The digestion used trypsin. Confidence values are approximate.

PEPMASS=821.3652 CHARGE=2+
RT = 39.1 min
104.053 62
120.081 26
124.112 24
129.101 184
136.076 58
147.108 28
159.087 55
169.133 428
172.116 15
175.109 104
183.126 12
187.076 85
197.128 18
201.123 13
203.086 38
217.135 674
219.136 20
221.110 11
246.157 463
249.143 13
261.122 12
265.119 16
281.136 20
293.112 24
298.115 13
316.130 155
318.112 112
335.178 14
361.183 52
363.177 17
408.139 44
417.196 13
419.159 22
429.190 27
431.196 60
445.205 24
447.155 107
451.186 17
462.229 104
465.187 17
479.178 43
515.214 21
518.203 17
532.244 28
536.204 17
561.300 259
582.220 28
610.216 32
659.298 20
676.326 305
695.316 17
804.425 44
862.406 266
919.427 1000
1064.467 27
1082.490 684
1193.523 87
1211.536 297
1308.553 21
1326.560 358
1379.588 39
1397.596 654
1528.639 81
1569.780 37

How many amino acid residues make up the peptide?
Residues: 14.

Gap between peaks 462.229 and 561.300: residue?
The observed gap, 99.071, agrees with the residue mass of valine (V), 99.068.

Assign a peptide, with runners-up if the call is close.
IMADEYGWDVTDAR
Certainty: 99%

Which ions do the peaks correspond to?
| m/z | ion |
|---|---|
| 246.157 | y2 |
| 361.183 | y3 |
| 462.229 | y4 |
| 561.300 | y5 |
| 676.326 | y6 |
| 862.406 | y7 |
| 919.427 | y8 |
| 1082.490 | y9 |
| 1211.536 | y10 |
| 1326.560 | y11 |
| 1397.596 | y12 |
| 1528.639 | y13 |
| 431.196 | b4 |
| 445.205 | y4-NH3 |
| 659.298 | y6-NH3 |
| 1193.523 | y10-H2O |
| 1308.553 | y11-H2O |
| 1379.588 | y12-H2O |
| 217.135 | a2 |
| 201.123 | internal VT |
| 203.086 | internal MA |
| 265.119 | internal EY-CO |
| 293.112 | internal EY |
| 318.112 | internal MAD |
| 408.139 | internal DEY |
| 447.155 | internal MADE |
| 479.178 | internal ADEY |
| 104.053 | imm(M) |
| 136.076 | imm(Y) |

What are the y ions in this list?
y2, y3, y4, y5, y6, y7, y8, y9, y10, y11, y12 and y13.

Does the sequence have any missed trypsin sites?
Missed sites: 0.